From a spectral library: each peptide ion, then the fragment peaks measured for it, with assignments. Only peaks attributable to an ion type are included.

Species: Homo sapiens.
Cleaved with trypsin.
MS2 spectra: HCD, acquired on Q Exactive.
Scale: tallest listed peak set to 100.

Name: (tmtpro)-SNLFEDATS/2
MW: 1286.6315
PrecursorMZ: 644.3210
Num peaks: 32
102.055 7 immonium E
106.050 3 y1
120.081 100 immonium F
145.097 3 int AT-CO
155.082 2 int AT-H2O
159.076 4 int DA-CO
173.092 7 int AT
187.071 4 int DA
189.087 9 y2-H2O
207.097 13 y2
217.082 4 int ED-CO
227.066 6 int ED-H2O
245.077 6 int ED
249.123 5 int FE-CO
260.124 4 y3-H2O
270.108 5 int DAT-H2O
277.118 9 int FE
288.119 3 int DAT
305.214 7 intact tag
374.134 2 int FED-H2O
392.145 9 int FED
392.246 8 b1
478.294 5 a2
488.278 3 b2-H2O
506.289 62 b2
591.378 24 a3
601.363 2 b3-H2O
619.373 98 b3
738.446 7 a4
766.441 19 b4
895.484 5 b5
1010.511 12 b6
How sure: 0.99

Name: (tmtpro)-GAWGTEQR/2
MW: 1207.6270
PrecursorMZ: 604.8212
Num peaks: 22
101.071 20 immonium Q
102.055 11 immonium E
112.087 17 immonium R-NH3
158.092 25 y1-NH3
159.092 23 immonium W
175.119 88 y1
286.151 20 y2-NH3
303.177 100 y2
305.214 38 intact tag
362.236 18 b1
432.220 9 y3
433.272 30 b2
590.290 12 y5
591.358 11 a3
619.354 19 b3
676.374 25 b4
759.339 10 y6-NH3
759.411 11 b5-H2O
776.371 12 y6
777.421 10 b5
847.407 10 y7
906.469 13 b6
How sure: 0.99

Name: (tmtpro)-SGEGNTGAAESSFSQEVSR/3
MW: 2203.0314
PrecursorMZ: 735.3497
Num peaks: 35
101.071 13 immonium Q
102.055 22 immonium E
120.081 42 immonium F
158.092 13 y1-NH3
159.076 19 int TG
172.072 12 int GN
173.092 12 int AE-CO
175.119 48 y1
201.087 29 int AE
216.098 22 int NT
230.114 14 int TGA
245.124 13 y2-NH3
262.151 34 y2
305.214 14 intact tag
345.140 19 int SQE
361.219 25 y3
392.247 34 b1
449.268 28 b2
490.264 19 y4
578.311 66 b3
618.321 24 y5
635.332 65 b4
705.353 74 y6
721.380 13 a5
749.375 72 b5
850.423 16 b6
852.421 54 y7
907.445 34 b7
939.453 60 y8
978.480 31 b8
1026.485 100 y9
1137.517 20 y10-H2O
1155.527 50 y10
1226.564 42 y11
1354.625 17 y13
How sure: 0.99

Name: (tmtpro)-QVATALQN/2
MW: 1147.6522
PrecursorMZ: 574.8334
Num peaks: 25
101.071 18 immonium Q
145.097 3 int AT-CO
155.081 16 int AT-H2O
157.133 11 int AL-CO
173.092 7 int AT
185.128 5 int AL
242.150 15 int LQ
243.109 50 y2-H2O
244.093 30 y2-NH3
261.119 11 y2
305.214 12 intact tag
357.177 3 y3-NH3
405.278 11 a1
433.273 100 b1
504.346 12 a2
515.314 3 b2-NH3
532.341 72 b2
603.378 52 b3
676.433 7 a4
686.415 57 b4-H2O
704.425 55 b4
747.469 9 a5
757.452 22 b5-H2O
775.462 50 b5
888.548 5 b6
How sure: 0.99